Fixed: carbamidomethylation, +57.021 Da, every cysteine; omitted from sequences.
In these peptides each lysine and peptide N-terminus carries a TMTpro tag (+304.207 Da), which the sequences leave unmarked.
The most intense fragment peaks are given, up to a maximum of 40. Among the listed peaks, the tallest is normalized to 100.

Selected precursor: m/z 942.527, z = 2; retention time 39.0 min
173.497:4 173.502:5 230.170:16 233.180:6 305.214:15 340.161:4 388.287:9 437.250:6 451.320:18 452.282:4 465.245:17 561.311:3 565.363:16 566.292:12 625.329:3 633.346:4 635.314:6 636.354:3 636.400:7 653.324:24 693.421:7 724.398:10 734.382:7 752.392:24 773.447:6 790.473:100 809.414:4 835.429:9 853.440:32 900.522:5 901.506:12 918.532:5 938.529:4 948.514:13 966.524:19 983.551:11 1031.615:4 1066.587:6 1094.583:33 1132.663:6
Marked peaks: 451.320 (y1 +K); 565.363 (y2 +N); 636.400 (y3 +A); 693.421 (y4 +G); 790.473 (y5 +P); 918.532 (y6 +Q); 1031.615 (y7 +L); 1132.663 (y8 +T); 465.245 (b1 +C); 566.292 (b2 +T); 653.324 (b3 +S); 752.392 (b4 +V); 853.440 (b5 +T); 966.524 (b6 +L); 1094.583 (b7 +Q); 773.447 (y5-NH3); 901.506 (y6-NH3); 635.314 (b3-H2O); 734.382 (b4-H2O); 835.429 (b5-H2O); 948.514 (b6-H2O); 437.250 (a1); 625.329 (a3); 724.398 (a4); 938.529 (a6); 1066.587 (a7); 340.161 (internal-PGAN); 305.214 (tag ion)
ID: CTSVTLQPGANK (near certain, 99%)
PTMs: only the fixed ones | Elemental formula: C68[13C]14H140N18[15N]4O25S | Observed mass: 1883.039 Da | Residues whose order the peaks leave open: none

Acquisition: Biological source: Rattus norvegicus. Sample conditions: material: whole brain. Proteins were subjected to digestion with trypsin. Instrument = Orbitrap Fusion; fragmentation = HCD.